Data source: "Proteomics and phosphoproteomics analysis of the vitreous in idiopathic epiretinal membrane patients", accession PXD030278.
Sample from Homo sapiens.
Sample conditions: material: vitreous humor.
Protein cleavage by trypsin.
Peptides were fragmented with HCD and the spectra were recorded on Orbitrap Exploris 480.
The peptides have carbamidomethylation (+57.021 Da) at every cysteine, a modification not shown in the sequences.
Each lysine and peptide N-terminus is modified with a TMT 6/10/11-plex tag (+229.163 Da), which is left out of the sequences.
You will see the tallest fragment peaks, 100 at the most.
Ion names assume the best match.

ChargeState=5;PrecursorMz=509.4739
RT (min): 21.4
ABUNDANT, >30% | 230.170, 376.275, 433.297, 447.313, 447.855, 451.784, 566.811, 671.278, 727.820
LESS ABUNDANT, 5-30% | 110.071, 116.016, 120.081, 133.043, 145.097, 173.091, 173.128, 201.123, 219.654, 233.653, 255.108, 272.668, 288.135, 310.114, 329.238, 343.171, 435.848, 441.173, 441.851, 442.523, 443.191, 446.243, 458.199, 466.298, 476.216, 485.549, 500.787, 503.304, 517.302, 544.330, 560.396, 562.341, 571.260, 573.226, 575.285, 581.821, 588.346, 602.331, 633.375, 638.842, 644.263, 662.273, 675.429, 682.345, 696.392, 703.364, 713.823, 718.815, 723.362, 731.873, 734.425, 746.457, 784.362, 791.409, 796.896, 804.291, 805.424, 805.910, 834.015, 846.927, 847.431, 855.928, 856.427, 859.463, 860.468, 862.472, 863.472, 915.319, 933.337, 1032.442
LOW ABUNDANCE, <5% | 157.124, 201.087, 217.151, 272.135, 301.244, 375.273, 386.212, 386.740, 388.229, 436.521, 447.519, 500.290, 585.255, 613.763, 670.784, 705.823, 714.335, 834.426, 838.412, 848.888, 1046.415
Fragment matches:
120.081	immonium F
217.151	y2++
230.170	tag ion
272.668	y3-H2O++
376.275	y1+
433.297	y2+
446.243	b2+
517.302	b5++
544.330	y3-H2O+
562.341	y3+
575.285	b3+
581.821	b6++
633.375	y4+
638.842	b7++
682.345	y11-H2O++
703.364	b8++
723.362	b9-NH3++
731.873	b9++
734.425	y5+
796.896	b10-NH3++
846.927	b11-H2O++
847.431	b11-NH3++
855.928	b11++
856.427	b11++ iso1
Likeliest peptide: SEETKENEGFTVTAEGK
How sure: 0.99
Other contenders: n/a
PTMs: only the fixed ones | Precursor mass error: -1.6 ppm | Bonds covered: 13 of 16 | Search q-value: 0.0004 | Observed mass: 2542.333 Da